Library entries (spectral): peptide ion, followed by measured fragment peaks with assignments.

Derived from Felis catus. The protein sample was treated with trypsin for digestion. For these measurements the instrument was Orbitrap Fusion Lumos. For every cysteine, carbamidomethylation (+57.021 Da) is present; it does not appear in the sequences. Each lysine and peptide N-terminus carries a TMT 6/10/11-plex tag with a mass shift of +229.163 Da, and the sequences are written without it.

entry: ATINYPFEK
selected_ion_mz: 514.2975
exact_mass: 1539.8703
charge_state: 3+
m/z;RA;annotation
102.055;11;immonium E
110.071;17;
119.049;20;
120.080;30;immonium F
133.043;14;
136.075;499;immonium Y
175.118;16;
201.139;24;
217.133;137;int(PF-CO)
230.170;106;whole tag
233.092;18;
245.128;54;int(PF)
273.212;16;a1
301.207;49;b1
326.696;13;y3^2+
358.228;24;
366.217;13;y4-H2O^2+
374.170;21;int(PFE)
374.214;12;
374.259;16;a2
375.223;178;y4^2+
375.271;10;
376.275;255;y1
384.243;27;b2-H2O
396.725;12;
402.254;225;b2
411.245;13;
456.754;14;y5^2+
471.312;22;
482.282;26;
486.322;16;
487.306;56;y2-H2O
487.343;43;a3
497.327;26;b3-H2O
504.314;14;
505.317;445;y2
531.332;11;
532.364;11;
559.327;38;
584.360;19;
585.391;13;
595.366;26;
601.385;96;a4
602.373;13;
628.379;34;
629.380;999;b4
634.375;18;y3-H2O
651.383;15;
652.385;535;y3
672.411;22;
708.448;17;
731.417;48;
741.431;12;
747.421;13;
748.442;24;
749.436;487;y4
764.447;167;a5
775.417;20;b5-NH3
791.439;11;
792.442;267;b5
809.368;11;
832.442;15;
913.511;14;
945.519;11;
Probability correct: 0.99

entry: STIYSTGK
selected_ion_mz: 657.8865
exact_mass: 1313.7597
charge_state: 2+
m/z;RA;annotation
105.822;21;
108.015;22;
109.844;18;
109.920;21;
110.071;95;
110.074;22;
115.778;20;
115.784;22;
124.130;30;
136.075;29;immonium Y
157.038;26;
169.210;30;
173.149;75;
174.728;32;
180.292;32;
187.143;32;
188.159;40;
226.978;34;
230.169;749;whole tag
287.192;45;
289.206;113;a1
317.201;236;b1
374.224;73;
376.275;184;y1
390.254;95;a2
400.237;64;b2-H2O
418.249;311;b2
433.296;200;y2
487.306;72;
503.288;74;
503.338;146;a3
505.316;46;
531.332;352;b3
534.344;145;y3
540.335;32;
604.355;52;
621.375;468;y4
629.323;54;
635.873;232;
642.878;50;
648.880;255;prec-H2O^2+
694.396;386;b4
737.394;66;
763.415;44;b5-H2O
781.425;174;b5
784.439;520;y5
864.458;47;b6-H2O
882.477;85;b6
897.521;165;y6
939.494;94;b7
957.511;88;
998.568;180;y7
1085.600;249;
1139.634;42;
1140.615;51;
1141.640;60;
1142.619;53;
1157.633;408;
1158.637;545;
1159.646;999;
1167.006;40;
Probability correct: 0.99

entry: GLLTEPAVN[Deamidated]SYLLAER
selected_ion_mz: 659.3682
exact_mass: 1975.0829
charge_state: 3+
m/z;RA;annotation
102.055;62;immonium E
110.071;122;
120.080;347;
136.075;228;immonium Y
137.036;39;
138.054;234;
141.102;64;
152.929;41;
153.636;39;
158.092;39;y1-NH3
158.530;41;
159.091;100;
168.065;196;
169.096;102;
173.149;74;
175.118;180;y1
178.238;191;
178.791;43;
183.148;139;
186.076;51;
188.355;47;
197.128;53;
201.062;40;
201.123;57;
204.086;143;
207.113;39;
211.143;64;
230.169;478;whole tag
232.007;42;
248.180;69;
248.222;45;
274.090;62;
329.237;48;
337.150;60;
353.847;46;
375.198;106;y3
376.275;753;
400.275;95;b2
425.200;53;
443.158;66;
444.293;53;
463.309;58;
488.281;72;y4
489.359;230;
513.359;129;b3
545.311;260;
546.315;999;
596.398;65;b4-H2O
601.369;97;y5
614.406;101;b4
631.406;92;
743.448;366;b5
806.356;67;
851.461;96;y7
906.439;48;
911.538;110;b7
966.485;314;y8
992.436;83;
1065.557;146;y9
1107.472;166;
1136.582;68;y10
1233.641;65;y11
1336.629;53;
1726.456;54;
Probability correct: 0.99